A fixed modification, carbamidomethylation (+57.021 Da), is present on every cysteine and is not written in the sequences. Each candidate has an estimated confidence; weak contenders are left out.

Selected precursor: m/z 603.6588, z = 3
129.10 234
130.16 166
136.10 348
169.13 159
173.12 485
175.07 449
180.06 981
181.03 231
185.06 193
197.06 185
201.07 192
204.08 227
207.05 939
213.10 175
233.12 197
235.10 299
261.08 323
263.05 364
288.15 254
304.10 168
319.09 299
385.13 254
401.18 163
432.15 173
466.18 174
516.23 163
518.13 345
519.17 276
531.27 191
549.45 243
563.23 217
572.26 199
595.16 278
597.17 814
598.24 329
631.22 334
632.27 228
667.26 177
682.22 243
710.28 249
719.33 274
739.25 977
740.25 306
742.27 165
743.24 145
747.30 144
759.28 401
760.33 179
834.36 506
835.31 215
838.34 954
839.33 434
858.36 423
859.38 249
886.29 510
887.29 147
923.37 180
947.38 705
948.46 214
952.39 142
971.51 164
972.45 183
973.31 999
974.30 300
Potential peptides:
1. RNNPDIQIVQLEVDR [0.99]
Molecular formula: C76H129N25O26 | Monoisotopic mass: 1807.9541 Da | Error: +0.3 ppm | Matched intensity: 31% | Cleavages seen: 10 of 14 | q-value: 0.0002 | Taxon: Trichodesmium erythraeum | Residues the ladder does not order: R1-N2, P4-D5, E12-D14
Peak identities: 175.07 (y1 +R); 518.13 (y4 +EVD); 631.22 (y5 +L); 759.28 (y6 +Q); 858.36 (y7 +V); 971.51 (y8 +I); 136.10 (b2^2+ +RN); 385.13 (b3 +N); 597.17 (b5 +PD); 710.28 (b6 +I); 838.34 (b7 +Q); 742.27 (y6-NH3); 129.10 (a1); 682.22 (a6); 598.24 (b5 13C); 839.33 (b7 13C); 859.38 (y7 13C)

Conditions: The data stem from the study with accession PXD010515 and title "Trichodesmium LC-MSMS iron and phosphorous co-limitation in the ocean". Origin (species): Trichodesmium erythraeum IMS101. Recorded for this sample: strain: IMS101. Protein digestion was performed with trypsin. Spectrometer: Orbitrap Fusion. Fragment tolerance: 0.5 m/z.